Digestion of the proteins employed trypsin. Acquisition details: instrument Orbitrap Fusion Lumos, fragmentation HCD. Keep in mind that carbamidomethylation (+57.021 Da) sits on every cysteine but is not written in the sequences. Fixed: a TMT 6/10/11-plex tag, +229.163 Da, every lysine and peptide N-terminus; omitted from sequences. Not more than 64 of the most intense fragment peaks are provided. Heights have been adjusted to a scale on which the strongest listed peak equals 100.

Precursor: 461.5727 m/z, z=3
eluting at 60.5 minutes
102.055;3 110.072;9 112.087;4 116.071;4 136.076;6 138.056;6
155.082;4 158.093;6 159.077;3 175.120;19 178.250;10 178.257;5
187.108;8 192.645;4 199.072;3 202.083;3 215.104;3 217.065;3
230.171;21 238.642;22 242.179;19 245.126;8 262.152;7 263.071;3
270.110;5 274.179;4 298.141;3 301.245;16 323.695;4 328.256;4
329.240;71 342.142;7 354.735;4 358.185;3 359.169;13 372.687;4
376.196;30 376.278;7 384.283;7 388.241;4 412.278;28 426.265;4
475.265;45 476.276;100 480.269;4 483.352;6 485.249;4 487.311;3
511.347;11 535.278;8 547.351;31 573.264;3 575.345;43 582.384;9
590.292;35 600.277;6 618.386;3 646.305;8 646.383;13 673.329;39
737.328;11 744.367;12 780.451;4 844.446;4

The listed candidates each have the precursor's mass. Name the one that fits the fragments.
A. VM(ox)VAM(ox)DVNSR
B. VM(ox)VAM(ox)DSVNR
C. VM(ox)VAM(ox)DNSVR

(A)

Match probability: 99%
Annotation: 476.276 -> b2, 329.240 -> b1, 475.265 -> y4, 575.345 -> b3, 673.329 -> y6-CH4SO, 590.292 -> y5, 547.351 -> a3, 376.196 -> y3, 412.278 -> b2-CH4SO, 230.171 -> whole tag, 175.120 -> y1, 301.245 -> a1, 646.383 -> b4, 359.169 -> y3-NH3, 744.367 -> y7-CH4SO, 511.347 -> b3-CH4SO, 737.328 -> y6, 582.384 -> b4-CH4SO, 187.108 -> int DV-CO, 245.126 -> y2-NH3, 262.152 -> y2, 158.093 -> y1-NH3, 844.446 -> b6-CH4SO, 112.087 -> imm. R-NH3, 573.264 -> y5-NH3, 618.386 -> a4, 263.071 -> int M(ox)D, 358.185 -> y3-H2O, 202.083 -> int NS, 215.104 -> int DV